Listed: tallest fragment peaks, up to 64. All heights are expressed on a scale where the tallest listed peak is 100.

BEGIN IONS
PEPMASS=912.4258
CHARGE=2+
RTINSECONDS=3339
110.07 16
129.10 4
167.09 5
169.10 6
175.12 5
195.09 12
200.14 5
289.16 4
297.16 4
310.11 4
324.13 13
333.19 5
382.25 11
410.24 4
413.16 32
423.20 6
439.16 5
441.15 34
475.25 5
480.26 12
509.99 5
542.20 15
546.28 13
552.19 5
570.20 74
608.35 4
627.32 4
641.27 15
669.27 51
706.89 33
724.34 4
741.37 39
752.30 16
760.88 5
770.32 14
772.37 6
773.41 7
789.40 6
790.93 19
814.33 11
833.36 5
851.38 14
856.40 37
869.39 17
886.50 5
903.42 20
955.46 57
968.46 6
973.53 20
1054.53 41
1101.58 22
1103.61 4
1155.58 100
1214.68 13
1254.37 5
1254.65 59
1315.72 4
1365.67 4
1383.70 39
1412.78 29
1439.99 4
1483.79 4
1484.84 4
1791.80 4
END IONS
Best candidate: MDGHEVTVVDNFFTGR (99%)
Modifications: none
Molecular formula: C79H118N22O26S
Monoisotopic mass: 1822.8308 Da
Error: +3.4 ppm
Bonds covered: 13 of 15
Protein: UDP-glucuronic acid decarboxylase 1 (UXS1, Q8NBZ7)
Position in protein: 110-125
Organism: Homo sapiens
Annotated peaks: immonium H at 110.07, int. GH-CO at 167.09, y1 at 175.12, int. GH at 195.09, int. DGH at 310.11, int. GHE at 324.13, y3 at 333.19, a4 at 413.16, int. GHEV at 423.20, int. DGHE at 439.16, b4 at 441.15, y4 at 480.26, a5 at 542.20, b5-H2O at 552.19, b5 at 570.20, y5 at 627.32, a6 at 641.27, b6 at 669.27, y6-NH3 at 724.34, y6 at 741.37, b7-H2O at 752.30, y13++ at 760.88, b7 at 770.32, y14++ at 789.40, b8-H2O at 851.38, y7 at 856.40, b8 at 869.39, precursor-H2O++ at 903.42, y8 at 955.46, b9 at 968.46, y9 at 1054.53, y10 at 1155.58, y11 at 1254.65, y12-H2O at 1365.67, y12 at 1383.70

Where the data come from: Organism: Homo sapiens. Fragmentation method: HCD.